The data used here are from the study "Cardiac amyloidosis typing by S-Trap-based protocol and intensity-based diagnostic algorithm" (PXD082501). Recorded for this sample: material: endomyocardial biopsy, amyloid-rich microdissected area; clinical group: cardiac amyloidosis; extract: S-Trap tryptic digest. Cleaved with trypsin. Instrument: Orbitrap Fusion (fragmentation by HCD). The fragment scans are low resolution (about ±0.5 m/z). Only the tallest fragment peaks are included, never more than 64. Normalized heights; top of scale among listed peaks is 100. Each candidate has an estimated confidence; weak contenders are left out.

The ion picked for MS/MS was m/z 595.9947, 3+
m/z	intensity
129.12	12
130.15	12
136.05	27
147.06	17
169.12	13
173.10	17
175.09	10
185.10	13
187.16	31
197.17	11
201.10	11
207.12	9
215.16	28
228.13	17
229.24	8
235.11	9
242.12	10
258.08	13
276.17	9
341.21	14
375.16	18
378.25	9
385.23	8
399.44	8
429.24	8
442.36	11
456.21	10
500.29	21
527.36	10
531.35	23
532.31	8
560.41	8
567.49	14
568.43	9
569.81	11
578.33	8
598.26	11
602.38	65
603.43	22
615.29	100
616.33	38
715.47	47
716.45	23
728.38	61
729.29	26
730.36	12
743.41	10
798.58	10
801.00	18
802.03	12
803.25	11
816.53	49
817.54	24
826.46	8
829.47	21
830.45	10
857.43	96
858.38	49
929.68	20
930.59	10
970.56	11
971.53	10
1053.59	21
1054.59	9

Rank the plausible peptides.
{"RDIDDLELTLAK(fo)VEK": 0.90}

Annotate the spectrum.
* 615.29 = b5
* 857.43 = b7
* 602.38 = y5
* 728.38 = b6
* 858.38 = b7 iso1
* 816.53 = y7
* 715.47 = y6
* 616.33 = b5 iso1
* 729.29 = b6 iso1
* 817.54 = y7 iso1
* 716.45 = y6 iso1
* 531.35 = y4
* 603.43 = y5 iso1
* 500.29 = b4
* 1053.59 = b9-H2O
* 929.68 = y8
* 375.16 = y3
* 147.06 = y1
* 130.15 = y1-NH3
* 129.12 = a1 or y1-H2O
* 598.26 = b5-NH3
* 970.56 = b8
* 930.59 = y8 iso1
* 527.36 = b9-H2O 2+
* 276.17 = y2
* 1054.59 = b9-H2O iso1
* 385.23 = b3
* 429.24 = b7 2+
* 532.31 = y4 iso1

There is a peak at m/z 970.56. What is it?
m/z 970.56, ion b8, the first 8 residues (RDIDDLEL), charge 1+.

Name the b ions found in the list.
b3, b4, b5, b6, b7 and b8.

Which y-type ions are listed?
y1, y2, y3, y4, y5, y6, y7 and y8.

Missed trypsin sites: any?
Count: 1. Location: after R1.